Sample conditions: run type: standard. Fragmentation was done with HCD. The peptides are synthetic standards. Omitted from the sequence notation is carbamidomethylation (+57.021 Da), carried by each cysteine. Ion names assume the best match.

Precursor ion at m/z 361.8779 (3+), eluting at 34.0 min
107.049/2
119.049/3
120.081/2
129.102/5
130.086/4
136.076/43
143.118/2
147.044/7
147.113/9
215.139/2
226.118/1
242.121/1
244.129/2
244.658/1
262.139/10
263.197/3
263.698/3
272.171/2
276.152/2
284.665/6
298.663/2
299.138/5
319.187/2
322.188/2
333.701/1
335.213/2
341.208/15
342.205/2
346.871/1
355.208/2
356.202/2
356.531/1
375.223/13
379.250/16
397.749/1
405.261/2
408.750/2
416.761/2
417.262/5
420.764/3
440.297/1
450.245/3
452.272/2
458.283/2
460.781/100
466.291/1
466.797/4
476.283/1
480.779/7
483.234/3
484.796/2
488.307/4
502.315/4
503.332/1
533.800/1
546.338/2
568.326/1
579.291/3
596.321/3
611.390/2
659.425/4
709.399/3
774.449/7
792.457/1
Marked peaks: y1-H2O (129.102); y1-NH3 (130.086); Y immonium (136.076); y1 (147.113); b3^2 (242.121); y2-H2O (244.129); y4^2 (244.658); y2 (262.139); b4^2 (298.663); a2 (299.138); internal LID (342.205); b5^2 (355.208); prec-NH3^3 (356.202); y3 (375.223); y6^2 (379.250); y7-NH3^2 (452.272); y7^2 (460.781); b3 (483.234); y4 (488.307); internal YRIL (546.338); a4 (568.326); b4-NH3 (579.291); b4 (596.321); b5 (709.399)
Suggested sequence: YYRILIDK 0.99
PTMs: none | Monoisotopic mass: 1082.6124 Da | Precursor mass error: -0.5 ppm | Bond coverage: 7 of 7 | Measured neutral mass: 1082.612 Da | Order not shown by the fragments: none